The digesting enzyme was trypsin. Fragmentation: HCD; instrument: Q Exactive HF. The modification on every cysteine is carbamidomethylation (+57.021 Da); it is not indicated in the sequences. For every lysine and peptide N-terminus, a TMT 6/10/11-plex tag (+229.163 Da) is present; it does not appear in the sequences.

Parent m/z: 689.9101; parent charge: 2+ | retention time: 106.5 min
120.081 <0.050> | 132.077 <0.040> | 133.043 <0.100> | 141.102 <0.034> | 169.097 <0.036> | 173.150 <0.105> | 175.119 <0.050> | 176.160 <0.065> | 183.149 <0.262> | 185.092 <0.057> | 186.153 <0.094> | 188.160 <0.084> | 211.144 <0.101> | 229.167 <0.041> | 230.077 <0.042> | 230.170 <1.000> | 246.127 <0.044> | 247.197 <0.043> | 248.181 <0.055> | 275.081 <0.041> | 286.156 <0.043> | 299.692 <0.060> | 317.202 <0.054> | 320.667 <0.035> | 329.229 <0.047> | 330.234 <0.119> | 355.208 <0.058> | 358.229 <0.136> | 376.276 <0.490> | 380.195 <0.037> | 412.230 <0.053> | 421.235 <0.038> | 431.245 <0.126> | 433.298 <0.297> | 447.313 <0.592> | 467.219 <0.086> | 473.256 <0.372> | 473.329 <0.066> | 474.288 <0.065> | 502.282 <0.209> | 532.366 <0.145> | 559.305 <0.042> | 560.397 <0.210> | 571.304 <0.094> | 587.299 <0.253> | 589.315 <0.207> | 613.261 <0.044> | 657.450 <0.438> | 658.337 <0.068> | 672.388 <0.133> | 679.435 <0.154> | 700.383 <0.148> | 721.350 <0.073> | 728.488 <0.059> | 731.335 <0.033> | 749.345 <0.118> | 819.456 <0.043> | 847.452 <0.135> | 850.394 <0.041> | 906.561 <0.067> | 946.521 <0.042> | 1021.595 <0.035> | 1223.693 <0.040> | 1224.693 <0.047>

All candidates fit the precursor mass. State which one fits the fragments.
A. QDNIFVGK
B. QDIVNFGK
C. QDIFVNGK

(A)

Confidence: 99%
Assignments: imm F = 120.081, intact tag = 230.170, a1 = 330.234, b1 = 358.229, y1 = 376.276, y2 = 433.298, b2 = 473.256, y3 = 532.366, a3 = 559.305, b3 = 587.299, a4 = 672.388, y4 = 679.435, b4 = 700.383, a5 = 819.456, b5 = 847.452, y6 = 906.561, b6 = 946.521, y7 = 1021.595